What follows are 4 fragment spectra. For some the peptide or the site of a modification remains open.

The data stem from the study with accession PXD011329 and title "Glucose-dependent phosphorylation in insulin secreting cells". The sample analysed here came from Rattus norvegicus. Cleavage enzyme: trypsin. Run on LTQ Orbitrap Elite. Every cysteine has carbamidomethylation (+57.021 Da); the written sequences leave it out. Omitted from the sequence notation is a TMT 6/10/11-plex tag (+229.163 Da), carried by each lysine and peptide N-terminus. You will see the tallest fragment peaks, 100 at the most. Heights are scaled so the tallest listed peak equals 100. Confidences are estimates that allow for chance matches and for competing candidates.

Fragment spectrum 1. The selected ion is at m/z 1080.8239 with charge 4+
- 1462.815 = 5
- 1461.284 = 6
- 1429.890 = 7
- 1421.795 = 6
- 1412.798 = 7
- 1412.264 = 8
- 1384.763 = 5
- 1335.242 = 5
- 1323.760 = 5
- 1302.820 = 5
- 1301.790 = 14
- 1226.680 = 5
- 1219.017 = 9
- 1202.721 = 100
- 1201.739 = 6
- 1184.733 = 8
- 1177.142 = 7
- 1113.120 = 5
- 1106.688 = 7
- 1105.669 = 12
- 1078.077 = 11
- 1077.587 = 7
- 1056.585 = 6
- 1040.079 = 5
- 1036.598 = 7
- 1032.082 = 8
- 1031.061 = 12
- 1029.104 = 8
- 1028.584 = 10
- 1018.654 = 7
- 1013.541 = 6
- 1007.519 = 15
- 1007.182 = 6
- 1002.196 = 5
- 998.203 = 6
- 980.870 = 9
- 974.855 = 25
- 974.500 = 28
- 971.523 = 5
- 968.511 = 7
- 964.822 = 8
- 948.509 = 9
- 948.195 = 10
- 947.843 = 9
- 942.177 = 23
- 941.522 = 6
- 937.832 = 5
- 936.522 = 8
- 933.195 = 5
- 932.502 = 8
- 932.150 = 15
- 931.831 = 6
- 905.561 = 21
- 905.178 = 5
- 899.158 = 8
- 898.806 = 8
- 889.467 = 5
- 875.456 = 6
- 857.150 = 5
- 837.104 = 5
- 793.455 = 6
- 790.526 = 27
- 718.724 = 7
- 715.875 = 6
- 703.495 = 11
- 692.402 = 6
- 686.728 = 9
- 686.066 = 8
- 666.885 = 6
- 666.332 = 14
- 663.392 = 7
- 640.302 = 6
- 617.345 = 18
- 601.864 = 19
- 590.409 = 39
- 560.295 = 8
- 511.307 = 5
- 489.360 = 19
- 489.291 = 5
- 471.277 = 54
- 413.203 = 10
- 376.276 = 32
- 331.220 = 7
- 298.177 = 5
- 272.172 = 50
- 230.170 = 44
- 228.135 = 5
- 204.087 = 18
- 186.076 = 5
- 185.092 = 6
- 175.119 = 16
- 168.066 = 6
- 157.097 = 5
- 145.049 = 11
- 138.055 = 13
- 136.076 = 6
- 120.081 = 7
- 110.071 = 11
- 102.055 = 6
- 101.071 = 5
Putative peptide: TASPS[+79.9663]PLRPDVPAEKS[+79.9663]PEENAVQVPSLDSLTLK [likely]; TAS[+79.9663]PSPLRPDVPAEKS[+79.9663]PEENAVQVPSLDSLTLK [unlikely]
The peaks do not settle the modification site.
Source protein: Chromodomain-helicase-DNA-binding protein 8 (Chd8, Q9JIX5) | Location: 1993-2025 | Protein's organism: Rattus norvegicus | Measured neutral mass: 4319.266 Da
Interpreted peaks (first sequence): 101.071 -> Imm-Q, 102.055 -> Imm-E, 230.170 -> whole tag, 298.177 -> int(PSL), 331.220 -> b1, 376.276 -> y1, 413.203 -> int(PSLD), 471.277 -> b3-18, 489.291 -> b3, 489.360 -> y2, 511.307 -> b8-98^2, 560.295 -> b8^2, 590.409 -> y3, 601.864 -> y9^2, 617.345 -> b10-98^2, 666.332 -> b10^2, 666.885 -> b11-98^2, 703.495 -> y4, 715.875 -> b11^2, 790.526 -> y5, 905.561 -> y6, 931.831 -> y21^3, 1077.587 -> b16-98^2, 1105.669 -> y8, 1202.721 -> y9, 1301.790 -> y10

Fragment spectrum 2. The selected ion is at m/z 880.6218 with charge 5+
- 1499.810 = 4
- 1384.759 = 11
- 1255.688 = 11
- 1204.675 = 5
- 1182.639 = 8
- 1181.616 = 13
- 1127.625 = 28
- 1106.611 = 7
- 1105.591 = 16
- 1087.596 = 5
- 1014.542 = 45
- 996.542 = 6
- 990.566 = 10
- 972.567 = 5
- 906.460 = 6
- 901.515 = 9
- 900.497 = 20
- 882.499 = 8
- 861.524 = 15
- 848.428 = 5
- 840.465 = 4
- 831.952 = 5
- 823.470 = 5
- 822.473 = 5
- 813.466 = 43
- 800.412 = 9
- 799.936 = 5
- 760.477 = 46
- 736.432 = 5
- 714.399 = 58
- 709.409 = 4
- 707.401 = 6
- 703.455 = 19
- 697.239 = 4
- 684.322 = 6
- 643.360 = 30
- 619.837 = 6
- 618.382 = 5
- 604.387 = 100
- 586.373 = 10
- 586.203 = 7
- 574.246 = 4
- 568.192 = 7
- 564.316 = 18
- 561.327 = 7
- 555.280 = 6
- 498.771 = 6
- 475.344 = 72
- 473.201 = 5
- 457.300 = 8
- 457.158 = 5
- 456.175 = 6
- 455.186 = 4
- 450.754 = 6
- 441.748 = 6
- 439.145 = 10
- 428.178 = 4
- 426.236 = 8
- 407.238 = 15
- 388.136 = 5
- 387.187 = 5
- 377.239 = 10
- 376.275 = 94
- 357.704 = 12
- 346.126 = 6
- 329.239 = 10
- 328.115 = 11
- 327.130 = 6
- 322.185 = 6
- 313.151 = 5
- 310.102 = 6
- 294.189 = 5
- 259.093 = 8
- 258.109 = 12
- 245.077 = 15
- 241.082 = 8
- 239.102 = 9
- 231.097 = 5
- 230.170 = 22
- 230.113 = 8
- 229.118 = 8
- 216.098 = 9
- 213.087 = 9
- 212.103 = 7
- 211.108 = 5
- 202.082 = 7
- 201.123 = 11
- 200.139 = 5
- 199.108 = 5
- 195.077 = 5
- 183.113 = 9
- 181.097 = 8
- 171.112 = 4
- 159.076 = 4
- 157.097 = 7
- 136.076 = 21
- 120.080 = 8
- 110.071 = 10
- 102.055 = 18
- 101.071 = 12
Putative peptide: VQGEAVSNIQENTQT[+79.9663]PTVQEESEEEEVDETGVEVK [possible]; VQGEAVSNIQENTQTPTVQEES[+79.9663]EEEEVDETGVEVK [unlikely]; VQGEAVSNIQENTQTPT[+79.9663]VQEESEEEEVDETGVEVK [unlikely]
The peaks do not settle the modification site.
Measured neutral mass: 4398.073 Da
Interpreted peaks (first sequence): 101.071 -> Imm-Q, 102.055 -> Imm-E, 157.097 -> int(GV), 159.076 -> int(TG), 171.112 -> int(AV), 181.097 -> int(PT-18), 183.113 -> int(TV-18), 199.108 -> int(PT), 201.123 -> int(TV), 202.082 -> int(SN), 211.108 -> int(EV-18), 212.103 -> int(TQ-18), 213.087 -> int(ET-18), 216.098 -> int(NT), 229.118 -> int(EV), 230.113 -> int(TQ), 230.170 -> whole tag, 231.097 -> int(ET), 241.082 -> int(EE-18), 245.077 -> int(DE), 258.109 -> int(QE), 259.093 -> int(EE), 328.115 -> int(EES-18), 329.239 -> b1, 346.126 -> int(EES), 376.275 -> y1, 387.187 -> int(EAVS), 388.136 -> int(EEE), 426.236 -> int(PTVQ), 457.300 -> b2, 473.201 -> int(QENT), 475.344 -> y2, 555.280 -> int(PTVQE), 586.373 -> y3-18, 604.387 -> y3, 643.360 -> b4, 684.322 -> int(PTVQEE), 703.455 -> y4, 714.399 -> b5, 760.477 -> y5, 813.466 -> b6, 861.524 -> y6, 900.497 -> b7, 990.566 -> y7, 1014.542 -> b8, 1105.591 -> y8, 1127.625 -> b9, 1255.688 -> b10

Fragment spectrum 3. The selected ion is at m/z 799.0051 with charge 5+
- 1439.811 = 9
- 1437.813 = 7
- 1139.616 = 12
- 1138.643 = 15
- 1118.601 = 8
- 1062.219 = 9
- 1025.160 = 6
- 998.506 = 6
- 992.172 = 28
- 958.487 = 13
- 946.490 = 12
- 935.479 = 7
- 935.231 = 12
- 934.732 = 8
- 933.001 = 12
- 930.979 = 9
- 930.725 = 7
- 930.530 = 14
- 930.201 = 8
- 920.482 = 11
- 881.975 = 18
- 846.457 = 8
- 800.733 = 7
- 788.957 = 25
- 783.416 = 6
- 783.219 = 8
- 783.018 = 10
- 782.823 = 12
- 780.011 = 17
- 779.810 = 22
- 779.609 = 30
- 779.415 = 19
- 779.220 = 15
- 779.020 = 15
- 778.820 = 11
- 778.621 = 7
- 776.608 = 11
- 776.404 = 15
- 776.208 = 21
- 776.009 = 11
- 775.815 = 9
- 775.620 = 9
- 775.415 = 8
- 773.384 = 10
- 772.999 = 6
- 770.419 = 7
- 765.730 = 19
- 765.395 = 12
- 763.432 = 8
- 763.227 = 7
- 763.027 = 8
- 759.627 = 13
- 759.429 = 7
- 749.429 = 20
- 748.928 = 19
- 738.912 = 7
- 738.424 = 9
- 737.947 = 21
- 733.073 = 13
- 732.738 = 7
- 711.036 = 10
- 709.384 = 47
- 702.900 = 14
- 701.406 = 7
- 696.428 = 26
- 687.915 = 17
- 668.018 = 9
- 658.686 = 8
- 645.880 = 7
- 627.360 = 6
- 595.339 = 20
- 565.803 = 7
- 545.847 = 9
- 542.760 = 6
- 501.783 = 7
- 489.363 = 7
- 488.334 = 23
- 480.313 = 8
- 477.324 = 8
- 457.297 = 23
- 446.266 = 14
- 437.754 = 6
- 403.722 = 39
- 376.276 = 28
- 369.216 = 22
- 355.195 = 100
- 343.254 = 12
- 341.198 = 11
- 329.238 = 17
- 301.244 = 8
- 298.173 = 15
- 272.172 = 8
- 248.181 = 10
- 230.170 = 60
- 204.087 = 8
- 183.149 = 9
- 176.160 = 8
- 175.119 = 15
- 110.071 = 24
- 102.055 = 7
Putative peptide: LHDNPLTDENKEHEADTANMS[+79.9663]DKELK [probable]
Calculated mass: 3989.9853 Da | Source protein: N(alpha)-acetyltransferase 15, NatA auxiliary subunit (Naa15, D3ZD89) | Location: 568-593 | Protein's organism: Rattus norvegicus | Measured neutral mass: 3989.989 Da
Interpreted peaks: 102.055 -> Imm-E, 110.071 -> Imm-H, 230.170 -> whole tag, 298.173 -> b3^2, 343.254 -> b1, 355.195 -> b4^2, 376.276 -> y1, 403.722 -> b5^2, 480.313 -> b2, 488.334 -> y4^2, 489.363 -> y2, 501.783 -> b7-18^2, 545.847 -> y5^2, 595.339 -> b3, 645.880 -> y7-98^2, 668.018 -> b13^3, 702.900 -> y8-98^2, 709.384 -> b4, 711.036 -> b14^3, 738.424 -> y9-98^2, 779.415 -> parent-98^5, 779.609 -> parent-98^5+i, 779.810 -> parent-98^5+2i, 780.011 -> parent-98^5+3i, 846.457 -> y11-98^2, 881.975 -> y12-98^2, 933.001 -> b12^2, 946.490 -> y13-98^2, 998.506 -> parent^4

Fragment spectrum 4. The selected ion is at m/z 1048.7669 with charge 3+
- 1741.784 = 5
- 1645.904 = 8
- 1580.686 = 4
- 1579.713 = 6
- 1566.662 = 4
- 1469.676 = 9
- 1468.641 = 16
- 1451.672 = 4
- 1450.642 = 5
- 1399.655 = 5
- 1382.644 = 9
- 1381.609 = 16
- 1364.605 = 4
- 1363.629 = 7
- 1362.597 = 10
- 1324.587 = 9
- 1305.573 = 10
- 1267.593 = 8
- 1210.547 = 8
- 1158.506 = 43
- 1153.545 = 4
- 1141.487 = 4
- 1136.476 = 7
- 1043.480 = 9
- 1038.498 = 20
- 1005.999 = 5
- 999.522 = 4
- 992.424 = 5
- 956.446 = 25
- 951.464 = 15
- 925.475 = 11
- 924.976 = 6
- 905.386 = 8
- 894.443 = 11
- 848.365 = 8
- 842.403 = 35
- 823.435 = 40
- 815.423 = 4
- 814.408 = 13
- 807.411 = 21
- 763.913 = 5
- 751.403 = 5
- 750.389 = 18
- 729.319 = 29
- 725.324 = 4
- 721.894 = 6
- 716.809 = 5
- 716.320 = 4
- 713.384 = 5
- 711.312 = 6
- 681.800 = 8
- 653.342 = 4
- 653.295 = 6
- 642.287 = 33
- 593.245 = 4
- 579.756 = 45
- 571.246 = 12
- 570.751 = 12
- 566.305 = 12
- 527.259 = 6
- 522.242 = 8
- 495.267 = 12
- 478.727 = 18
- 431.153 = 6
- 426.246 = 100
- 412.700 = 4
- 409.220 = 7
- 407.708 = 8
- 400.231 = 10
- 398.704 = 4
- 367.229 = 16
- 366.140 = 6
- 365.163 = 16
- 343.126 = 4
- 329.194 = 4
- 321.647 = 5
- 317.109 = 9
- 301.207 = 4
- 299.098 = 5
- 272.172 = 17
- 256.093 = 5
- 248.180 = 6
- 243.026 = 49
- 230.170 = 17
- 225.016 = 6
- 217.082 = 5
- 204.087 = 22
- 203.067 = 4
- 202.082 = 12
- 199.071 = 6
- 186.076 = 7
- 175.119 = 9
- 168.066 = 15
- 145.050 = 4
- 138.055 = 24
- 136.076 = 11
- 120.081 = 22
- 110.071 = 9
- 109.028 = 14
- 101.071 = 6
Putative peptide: HCDSINSDFGSESGGGGDSGSGPSAS[+79.9663]PGPR [confident]
Calculated mass: 3143.2727 Da | Source protein: Serine/threonine-protein kinase Nek9 (Nek9, A0A8I6AQL7) | Location: 10-39 | Protein's organism: Rattus norvegicus | Measured neutral mass: 3143.279 Da
Interpreted peaks: 110.071 -> Imm-H, 120.081 -> Imm-F, 175.119 -> y1, 199.071 -> int(SE-18), 202.082 -> int(NS), 203.067 -> int(DS), 217.082 -> int(SE), 230.170 -> whole tag, 272.172 -> y2, 299.098 -> int(NSD-18), 317.109 -> int(NSD), 321.647 -> b3^2, 329.194 -> y3, 365.163 -> b4^2, 367.229 -> b1, 409.220 -> y4-17, 412.700 -> b5-18^2, 426.246 -> y4, 478.727 -> b6^2, 495.267 -> y5-98, 522.242 -> b7^2, 527.259 -> b2, 566.305 -> y6-98, 570.751 -> b8-18^2, 571.246 -> b8-17^2, 579.756 -> b8^2, 593.245 -> y5, 642.287 -> b3, 653.295 -> b9^2, 653.342 -> y7-98, 681.800 -> b10^2, 711.312 -> b4-18, 716.809 -> b11-17^2, 725.324 -> b11^2, 729.319 -> b4, 750.389 -> y8-98, 807.411 -> y9-98, 814.408 -> a5, 842.403 -> b5, 848.365 -> y8, 894.443 -> y10-98, 905.386 -> y9, 951.464 -> y11-98, 956.446 -> b6, 992.424 -> y10, 1038.498 -> y12-98, 1043.480 -> b7, 1136.476 -> y12, 1141.487 -> b8-17, 1158.506 -> b8, 1210.547 -> y14-98, 1305.573 -> b9, 1324.587 -> y16-98, 1362.597 -> b10, 1381.609 -> y17-98, 1468.641 -> y18-98